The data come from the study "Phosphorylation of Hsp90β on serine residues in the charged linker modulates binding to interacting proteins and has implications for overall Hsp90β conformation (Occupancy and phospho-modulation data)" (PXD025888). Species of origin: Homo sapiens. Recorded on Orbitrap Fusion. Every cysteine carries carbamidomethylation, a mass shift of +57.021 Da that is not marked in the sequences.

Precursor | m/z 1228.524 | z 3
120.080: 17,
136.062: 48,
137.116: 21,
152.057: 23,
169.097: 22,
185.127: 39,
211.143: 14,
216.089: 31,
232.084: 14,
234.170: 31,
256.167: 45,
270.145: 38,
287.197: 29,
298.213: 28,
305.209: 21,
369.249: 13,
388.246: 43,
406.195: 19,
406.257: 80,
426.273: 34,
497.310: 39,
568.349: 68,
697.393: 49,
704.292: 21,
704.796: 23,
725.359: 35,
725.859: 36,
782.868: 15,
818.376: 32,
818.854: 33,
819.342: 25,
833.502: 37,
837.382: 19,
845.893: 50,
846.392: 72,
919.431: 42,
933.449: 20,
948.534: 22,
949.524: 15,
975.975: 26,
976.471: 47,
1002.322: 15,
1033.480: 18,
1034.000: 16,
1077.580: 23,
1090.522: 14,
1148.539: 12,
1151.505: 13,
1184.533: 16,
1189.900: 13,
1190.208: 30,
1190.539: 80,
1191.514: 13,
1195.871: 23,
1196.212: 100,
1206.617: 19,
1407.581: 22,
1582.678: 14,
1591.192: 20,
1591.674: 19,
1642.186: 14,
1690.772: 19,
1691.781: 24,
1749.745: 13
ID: K[+8.0142]PATPAEDDEDDDIDLFGS[+79.9663]DNEEEDK[+8.0142]EAAQLR[+10.0083]
P(correct): 99%
Calculated monoisotopic mass: 3682.5530 Da | Bond coverage: 17 of 31 | From protein: Elongation factor 1-delta (EEF1D, P29692) | Location: 144-175 | Organism: Homo sapiens | Observed mass: 3682.550 Da | Order not shown by the fragments: K1-P2, P5-D9, E10-D13, I14-S19, N21-E22
Ions assigned: 406.26 (b4) | 846.39 (y15-H3PO4++ iso1) | 568.35 (y5) | 845.89 (y15-H3PO4++) | 697.39 (y6) | 976.47 (y17-H3PO4++ iso1) | 388.25 (b4-H2O) | 919.43 (y16-H3PO4++) | 185.13 (y1) | 497.31 (y4) | 270.15 (internal PAT) | 833.50 (y7) | 725.86 (y12++ iso1) | 725.36 (y12++) | 426.27 (y3) | 234.17 (b2) | 287.20 (b3-H2O) | 298.21 (y2) | 975.98 (y17-H3PO4++) | 1691.78 (y15-H3PO4 iso1) | 704.80 (b13++ iso1) | 1077.58 (y9) | 1195.87 (parent-H3PO4+++) | 948.53 (y8) | 169.10 (internal PA) | 1407.58 (b13) | 704.29 (b13++) | 305.21 (b3) | 933.45 (b9) | 1206.62 (y10) | 1690.77 (y15-H3PO4) | 1033.48 (y18-H3PO4++) | 120.08 (imm. F) | 782.87 (y13++) | 949.52 (y8 iso1)